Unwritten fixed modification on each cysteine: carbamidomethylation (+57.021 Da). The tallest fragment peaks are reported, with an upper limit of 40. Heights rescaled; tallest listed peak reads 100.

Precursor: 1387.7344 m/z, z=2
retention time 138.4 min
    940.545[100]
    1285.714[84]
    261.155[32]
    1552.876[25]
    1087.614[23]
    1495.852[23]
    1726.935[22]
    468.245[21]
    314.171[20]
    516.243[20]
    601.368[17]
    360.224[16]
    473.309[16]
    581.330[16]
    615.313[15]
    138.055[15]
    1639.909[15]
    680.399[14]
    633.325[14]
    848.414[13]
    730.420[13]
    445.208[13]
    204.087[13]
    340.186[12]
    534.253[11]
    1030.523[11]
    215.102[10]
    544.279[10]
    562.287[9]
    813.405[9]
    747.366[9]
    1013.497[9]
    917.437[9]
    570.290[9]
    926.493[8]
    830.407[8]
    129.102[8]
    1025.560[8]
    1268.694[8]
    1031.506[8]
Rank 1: VDVFTANTSLSSGPLPTFPLEQLVNK [confident, 99%]
Chemical formula: C126H200N30O40 | Precursor mass error: +0.2 ppm | Backbone bonds with an ion: 17 of 25 | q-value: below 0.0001 | Organism: Mus musculus
Fragment matches: {"129.102": "y1-H2O", "215.102": "b2", "261.155": "y2", "314.171": "b3", "340.186": "internal-PLE", "360.224": "y3", "468.245": "internal-PLEQ", "473.309": "y4", "544.279": "b5-H2O", "562.287": "b5", "581.330": "internal-PLEQL", "601.368": "y5", "615.313": "b6-H2O", "633.325": "b6", "680.399": "internal-PLEQLV", "747.366": "b7", "830.407": "b8-H2O", "848.414": "b8", "917.437": "b9-H2O", "940.545": "y8", "1030.523": "b10-H2O", "1031.506": "b10-NH3", "1087.614": "y9", "1268.694": "y11-NH3", "1285.714": "y11", "1495.852": "y13", "1552.876": "y14", "1639.909": "y15", "1726.935": "y16"}

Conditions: This one is from Mus musculus. The sample: genotype: wild type; material: kidney; extract: integral membrane fraction (carbonate-extracted); time: adult. Digestion protease: trypsin.